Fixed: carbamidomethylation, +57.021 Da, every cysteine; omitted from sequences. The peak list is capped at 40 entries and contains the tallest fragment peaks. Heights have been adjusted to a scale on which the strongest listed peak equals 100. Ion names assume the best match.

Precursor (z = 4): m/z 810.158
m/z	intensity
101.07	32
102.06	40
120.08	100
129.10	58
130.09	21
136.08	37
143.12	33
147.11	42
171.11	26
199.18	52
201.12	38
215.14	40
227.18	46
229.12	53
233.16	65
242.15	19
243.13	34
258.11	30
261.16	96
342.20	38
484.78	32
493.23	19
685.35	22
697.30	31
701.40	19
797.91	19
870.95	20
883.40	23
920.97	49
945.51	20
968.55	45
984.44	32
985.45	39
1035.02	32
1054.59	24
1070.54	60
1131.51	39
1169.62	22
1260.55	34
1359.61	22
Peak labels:
m/z 147.11: y1 +K
m/z 1054.59: y9
m/z 1169.62: y10 +N(deam)
m/z 685.35: y12^2 +AE
m/z 920.97: y16^2
m/z 1070.54: y19^2 +ADL
m/z 985.45: b8
m/z 493.23: b8^2
m/z 129.10: y1-H2O
m/z 130.09: y1-NH3
m/z 102.06: a1
m/z 101.07: imm(Q)
Best match: ENKNLEQEIADLTEQIAEN(deam)GKTIHELEK
Probability: 90%
Protein match: Myosin-3 (MYH3, P11055)
Residues: 1502-1529
Protein's organism: Homo sapiens
Measured neutral mass: 3236.603 Da

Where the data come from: The sample comes from Homo sapiens. Conditions of this sample: method: strong cation exchange fractionation; extract: strong cation exchange peptide fraction; fraction: SCX fraction X. Enzyme used for proteolysis: trypsin. Fragmentation method: HCD.